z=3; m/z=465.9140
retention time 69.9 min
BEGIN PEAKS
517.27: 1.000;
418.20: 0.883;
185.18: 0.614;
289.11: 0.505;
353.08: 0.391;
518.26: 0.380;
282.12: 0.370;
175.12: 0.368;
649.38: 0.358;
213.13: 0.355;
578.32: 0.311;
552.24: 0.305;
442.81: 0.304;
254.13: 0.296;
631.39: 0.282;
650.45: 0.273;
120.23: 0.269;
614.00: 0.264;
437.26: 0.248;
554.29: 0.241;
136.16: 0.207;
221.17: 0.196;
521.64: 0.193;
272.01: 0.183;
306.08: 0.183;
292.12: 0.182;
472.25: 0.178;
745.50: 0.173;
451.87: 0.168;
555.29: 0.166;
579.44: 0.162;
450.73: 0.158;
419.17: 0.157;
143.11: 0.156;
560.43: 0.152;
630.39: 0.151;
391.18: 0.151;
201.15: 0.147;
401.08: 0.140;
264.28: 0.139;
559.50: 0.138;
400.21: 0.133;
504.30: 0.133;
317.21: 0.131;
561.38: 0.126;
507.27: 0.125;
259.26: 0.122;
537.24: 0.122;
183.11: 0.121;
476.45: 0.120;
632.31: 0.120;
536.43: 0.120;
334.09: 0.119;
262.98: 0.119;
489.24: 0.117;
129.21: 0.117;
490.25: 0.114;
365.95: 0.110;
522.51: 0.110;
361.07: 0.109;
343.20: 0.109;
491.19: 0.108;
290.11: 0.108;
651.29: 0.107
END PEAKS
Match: IVYGAFDIVENR
Match confidence: confident
Other possibilities: none in contention
Precursor error: +0.5 ppm
Bonds covered: 7 of 11
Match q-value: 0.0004
Source protein: Small ribosomal subunit protein uS7 (rpsG, A9W4P7)
Precursor neutral mass: 1394.720 Da
Fragment ions: 120.23 immonium F | 136.16 immonium Y | 175.12 y1 | 185.18 a2 | 213.13 b2 | 289.11 y2 | 400.21 y3-H2O | 418.20 y3 | 419.17 y3 13C | 504.30 b5 | 517.27 y4 | 518.26 y4 13C | 554.29 b10²⁺ | 630.39 y5

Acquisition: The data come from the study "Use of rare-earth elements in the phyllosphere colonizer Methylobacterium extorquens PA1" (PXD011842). Sampled organism(s): Methylorubrum extorquens PA1. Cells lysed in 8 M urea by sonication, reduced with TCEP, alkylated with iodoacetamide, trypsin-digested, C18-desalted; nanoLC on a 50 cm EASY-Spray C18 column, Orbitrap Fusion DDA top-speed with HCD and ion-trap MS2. Sample details: strain: PA1; material: bacterial cells. Digestion enzyme: trypsin. Mass spectrometer: Orbitrap Fusion. Fragmentation method: HCD. Fragments were measured at unit resolution, so match them within 0.5 m/z.